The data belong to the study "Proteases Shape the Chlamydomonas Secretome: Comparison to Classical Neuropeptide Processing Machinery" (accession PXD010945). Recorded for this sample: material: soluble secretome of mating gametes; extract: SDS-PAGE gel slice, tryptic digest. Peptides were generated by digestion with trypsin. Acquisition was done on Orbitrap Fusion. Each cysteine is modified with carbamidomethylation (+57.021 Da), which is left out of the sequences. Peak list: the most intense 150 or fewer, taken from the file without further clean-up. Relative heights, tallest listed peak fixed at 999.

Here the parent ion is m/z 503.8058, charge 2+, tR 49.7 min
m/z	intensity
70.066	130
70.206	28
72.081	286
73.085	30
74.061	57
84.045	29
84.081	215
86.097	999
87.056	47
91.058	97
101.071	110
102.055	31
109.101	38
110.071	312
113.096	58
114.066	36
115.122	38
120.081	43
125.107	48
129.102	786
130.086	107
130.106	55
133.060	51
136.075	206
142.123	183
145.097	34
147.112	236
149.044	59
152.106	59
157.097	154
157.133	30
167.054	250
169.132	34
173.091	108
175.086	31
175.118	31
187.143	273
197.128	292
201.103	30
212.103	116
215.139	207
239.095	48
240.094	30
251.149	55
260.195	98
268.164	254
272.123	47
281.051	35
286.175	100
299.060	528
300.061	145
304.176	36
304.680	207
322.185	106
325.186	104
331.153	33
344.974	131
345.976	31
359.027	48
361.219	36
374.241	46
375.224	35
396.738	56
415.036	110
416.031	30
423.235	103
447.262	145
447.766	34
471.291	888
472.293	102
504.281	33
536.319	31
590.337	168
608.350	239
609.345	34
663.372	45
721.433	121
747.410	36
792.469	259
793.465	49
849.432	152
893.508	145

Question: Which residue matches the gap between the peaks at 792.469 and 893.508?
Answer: The gap is 101.039, which matches threonine (T), residue mass 101.048.

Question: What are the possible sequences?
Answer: LTALHPNIK
Probability: 0.99

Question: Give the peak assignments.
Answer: 70.066 = immonium P | 74.061 = immonium T | 84.081 = immonium K-NH3 | 86.097 = immonium L/I | 87.056 = immonium N | 110.071 = immonium H | 129.102 = y1-H2O | 130.086 = y1-NH3 | 130.106 = y1-H2O isotope | 145.097 = int(TA-CO) | 147.112 = y1 | 173.091 = int(TA) | 187.143 = a2 | 197.128 = b2-H2O | 212.103 = int(PN) | 215.139 = b2 | 251.149 = int(LH) | 260.195 = y2 | 268.164 = b3-H2O | 286.175 = b3 | 304.680 = y5++ | 322.185 = int(ALH) | 325.186 = int(PNI) | 361.219 = y6++ | 374.241 = y3 | 396.738 = y7++ | 423.235 = int(TALH) | 447.262 = y8++ | 447.766 = y8++ isotope | 471.291 = y4 | 472.293 = y4 isotope | 536.319 = b5 | 608.350 = y5 | 721.433 = y6 | 747.410 = b7 | 792.469 = y7 | 793.465 = y7 isotope | 893.508 = y8

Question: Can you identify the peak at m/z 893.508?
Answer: m/z 893.508 is due to y8, that is, the last 8 residues (TALHPNIK), charge 1+.

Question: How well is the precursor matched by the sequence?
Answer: theoretical_mz=503.8058; error=-0.1 ppm.

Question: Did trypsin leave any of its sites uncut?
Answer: No missed sites.